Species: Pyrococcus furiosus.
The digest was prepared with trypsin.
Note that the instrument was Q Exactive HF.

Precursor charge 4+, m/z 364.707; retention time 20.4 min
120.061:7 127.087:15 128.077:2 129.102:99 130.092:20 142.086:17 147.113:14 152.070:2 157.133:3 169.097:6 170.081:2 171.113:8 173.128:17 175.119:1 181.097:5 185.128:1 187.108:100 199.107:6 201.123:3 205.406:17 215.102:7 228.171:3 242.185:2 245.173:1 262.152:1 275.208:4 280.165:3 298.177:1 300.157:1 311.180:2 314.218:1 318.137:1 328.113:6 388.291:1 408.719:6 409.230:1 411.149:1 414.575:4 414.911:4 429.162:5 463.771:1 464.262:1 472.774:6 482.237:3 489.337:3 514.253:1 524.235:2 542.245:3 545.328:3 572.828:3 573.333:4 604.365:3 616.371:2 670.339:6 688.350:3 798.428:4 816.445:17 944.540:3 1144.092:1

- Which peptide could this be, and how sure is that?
  1. DVPTVKPDDTLKK (0.99)

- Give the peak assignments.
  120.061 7 none
127.087 15 none
128.077 2 none
129.102 99 y1-18
130.092 20 none
142.086 17 none
147.113 14 y1
152.070 2 none
157.133 3 none
169.097 6 none
170.081 2 none
171.113 8 none
173.128 17 none
175.119 1 none
181.097 5 none
185.128 1 none
187.108 100 a2
199.107 6 none
201.123 3 none
205.406 17 none
215.102 7 b2
228.171 3 none
242.185 2 none
245.173 1 y4^2
262.152 1 none
275.208 4 y2
280.165 3 internal-VPT-18
298.177 1 internal-VPT
300.157 1 none
311.180 2 y11^4
314.218 1 none
318.137 1 none
328.113 6 internal-PDD
388.291 1 y3
408.719 6 none
409.230 1 none
411.149 1 none
414.575 4 y11^3
414.911 4 y11^3+i
429.162 5 internal-PDDT
463.771 1 y8-18^2
464.262 1 y8-17^2
472.774 6 y8^2
482.237 3 none
489.337 3 y4
514.253 1 none
524.235 2 none
542.245 3 internal-PDDTL
545.328 3 none
572.828 3 y10^2
573.333 4 y10^2+i
604.365 3 y5
616.371 2 none
670.339 6 internal-PDDTLK
688.350 3 none
798.428 4 y7-18
816.445 17 y7
944.540 3 y8
1144.092 1 none